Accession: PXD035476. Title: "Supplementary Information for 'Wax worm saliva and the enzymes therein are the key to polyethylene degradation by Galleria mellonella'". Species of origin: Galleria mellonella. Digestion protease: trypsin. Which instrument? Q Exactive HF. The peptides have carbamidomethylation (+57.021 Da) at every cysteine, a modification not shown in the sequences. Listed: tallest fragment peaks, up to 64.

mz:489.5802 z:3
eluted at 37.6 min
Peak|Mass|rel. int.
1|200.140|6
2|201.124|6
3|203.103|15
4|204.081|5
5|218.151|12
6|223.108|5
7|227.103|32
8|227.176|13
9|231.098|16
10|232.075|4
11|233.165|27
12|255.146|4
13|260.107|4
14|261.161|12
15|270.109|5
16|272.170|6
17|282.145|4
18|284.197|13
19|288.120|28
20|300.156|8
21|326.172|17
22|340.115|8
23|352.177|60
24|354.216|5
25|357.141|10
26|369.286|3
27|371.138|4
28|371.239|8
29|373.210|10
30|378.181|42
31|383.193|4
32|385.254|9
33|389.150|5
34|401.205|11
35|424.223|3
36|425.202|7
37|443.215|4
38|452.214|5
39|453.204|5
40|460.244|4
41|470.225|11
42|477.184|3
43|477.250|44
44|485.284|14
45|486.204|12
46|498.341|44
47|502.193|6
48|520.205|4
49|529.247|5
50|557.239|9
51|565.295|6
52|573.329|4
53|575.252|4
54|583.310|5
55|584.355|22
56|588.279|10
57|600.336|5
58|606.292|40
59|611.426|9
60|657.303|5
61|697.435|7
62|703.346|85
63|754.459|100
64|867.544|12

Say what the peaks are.
218.151 (y2+); 378.181 (y3+); 477.250 (y4+); 606.292 (y5+); 703.346 (y6+); 352.177 (y6++); 231.098 (b2+); 288.120 (b3+); 401.205 (b4+); 200.140 (y2-H2O+); 201.124 (y2-NH3+); 588.279 (y5-H2O+); 270.109 (b3-H2O+); 383.193 (b4-H2O+); 583.310 (b6-H2O+); 203.103 (a2+); 373.210 (a4+); 204.081 (internal-CA-CO); 227.103 (internal-PE); 227.176 (internal-LL); 232.075 (internal-CA); 260.107 (internal-VC); 282.145 (internal-EGL-H2O); 284.197 (internal-GLL); 300.156 (internal-EGL); 326.172 (internal-PEV); 371.138 (internal-EVC-H2O); 389.150 (internal-EVC); 486.204 (internal-PEVC); 557.239 (internal-PEVCA)

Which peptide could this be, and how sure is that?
{"TEGLLSYPEVCAK": "secure"}

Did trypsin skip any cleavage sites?
Count: 0.